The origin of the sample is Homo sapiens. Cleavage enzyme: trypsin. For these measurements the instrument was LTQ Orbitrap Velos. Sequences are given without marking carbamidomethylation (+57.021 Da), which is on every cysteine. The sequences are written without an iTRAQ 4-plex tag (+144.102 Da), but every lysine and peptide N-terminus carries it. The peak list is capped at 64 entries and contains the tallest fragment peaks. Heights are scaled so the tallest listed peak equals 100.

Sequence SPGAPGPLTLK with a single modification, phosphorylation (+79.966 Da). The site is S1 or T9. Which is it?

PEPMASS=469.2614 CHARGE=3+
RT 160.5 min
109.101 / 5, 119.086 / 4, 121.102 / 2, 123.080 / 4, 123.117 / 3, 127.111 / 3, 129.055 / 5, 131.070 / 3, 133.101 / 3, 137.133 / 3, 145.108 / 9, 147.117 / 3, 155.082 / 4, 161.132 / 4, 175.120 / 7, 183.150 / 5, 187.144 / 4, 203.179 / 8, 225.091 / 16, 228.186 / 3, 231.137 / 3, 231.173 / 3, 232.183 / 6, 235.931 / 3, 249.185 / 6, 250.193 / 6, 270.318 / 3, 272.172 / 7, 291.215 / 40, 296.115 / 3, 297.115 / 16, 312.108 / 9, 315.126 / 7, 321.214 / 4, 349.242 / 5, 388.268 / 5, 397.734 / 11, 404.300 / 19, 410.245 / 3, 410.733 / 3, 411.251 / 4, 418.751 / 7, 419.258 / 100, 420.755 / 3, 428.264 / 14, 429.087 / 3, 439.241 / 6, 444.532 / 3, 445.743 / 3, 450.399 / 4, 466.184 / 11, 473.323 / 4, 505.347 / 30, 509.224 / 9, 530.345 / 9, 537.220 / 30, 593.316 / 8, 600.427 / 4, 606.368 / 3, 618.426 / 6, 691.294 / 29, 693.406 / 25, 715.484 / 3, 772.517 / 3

The ions y3+ at 505.347, b4+ at 537.220 and b6+ at 691.294 fit S1 and not T9. S1 is the site: S[Phospho]PGAPGPLTLK.

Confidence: 0.99
Interpreted peaks:
m/z 145.11: intact tag
m/z 291.22: y1+
m/z 312.11: b1+
m/z 349.24: y5-H2O++
m/z 404.30: y2+
m/z 439.24: b4-H3PO4+
m/z 466.18: b3+
m/z 505.35: y3+
m/z 509.22: a4+
m/z 537.22: b4+
m/z 593.32: b6-H3PO4+
m/z 600.43: y4-H2O+
m/z 618.43: y4+
m/z 691.29: b6+
m/z 715.48: y5+